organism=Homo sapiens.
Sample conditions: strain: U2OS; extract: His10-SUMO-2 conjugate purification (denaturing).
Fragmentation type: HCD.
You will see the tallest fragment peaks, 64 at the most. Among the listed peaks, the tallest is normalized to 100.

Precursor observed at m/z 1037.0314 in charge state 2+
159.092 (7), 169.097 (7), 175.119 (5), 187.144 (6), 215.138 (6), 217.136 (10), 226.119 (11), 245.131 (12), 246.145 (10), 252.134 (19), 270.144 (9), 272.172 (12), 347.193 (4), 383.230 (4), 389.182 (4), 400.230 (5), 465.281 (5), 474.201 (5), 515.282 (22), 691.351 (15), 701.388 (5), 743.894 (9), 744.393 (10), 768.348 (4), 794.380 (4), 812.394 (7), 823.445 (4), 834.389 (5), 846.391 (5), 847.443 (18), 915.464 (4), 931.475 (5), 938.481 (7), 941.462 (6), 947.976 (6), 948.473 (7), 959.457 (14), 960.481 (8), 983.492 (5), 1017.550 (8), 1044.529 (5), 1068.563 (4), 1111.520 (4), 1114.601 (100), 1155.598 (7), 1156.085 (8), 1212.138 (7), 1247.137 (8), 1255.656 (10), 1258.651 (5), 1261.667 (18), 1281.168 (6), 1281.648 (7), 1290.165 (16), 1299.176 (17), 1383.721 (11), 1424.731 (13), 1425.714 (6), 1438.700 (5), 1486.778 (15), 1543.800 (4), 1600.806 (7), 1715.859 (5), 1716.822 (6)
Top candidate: MLLDGGPQFPGLGVGSFGAPR, probability 0.99
Molecular formula: C94H145N25O26S | Calculated monoisotopic mass: 2072.0513 Da | Mass error: -1.5 ppm | Cleavages seen: 12 of 20 | Observed mass: 2072.048 Da | Residues the ladder does not order: M1-L2, D4-G5, P7-Q8, G11-L12, G13-V14, G15-F17, G18-A19
Ions assigned: 169.097 = AP internal; 175.119 = y1; 217.136 = a2; 226.119 = PQ internal; 245.131 = b2; 272.172 = y2; 400.230 = y4; 691.351 = y7; 743.894 = y15(2+); 744.393 = y15(2+) 13C; 794.380 = b8-H2O; 812.394 = b8; 847.443 = y9; 931.475 = a9; 941.462 = b9-H2O; 959.457 = b9; 1017.550 = y11; 1114.601 = y12; 1261.667 = y13; 1486.778 = y15; 1543.800 = y16; 1715.859 = y18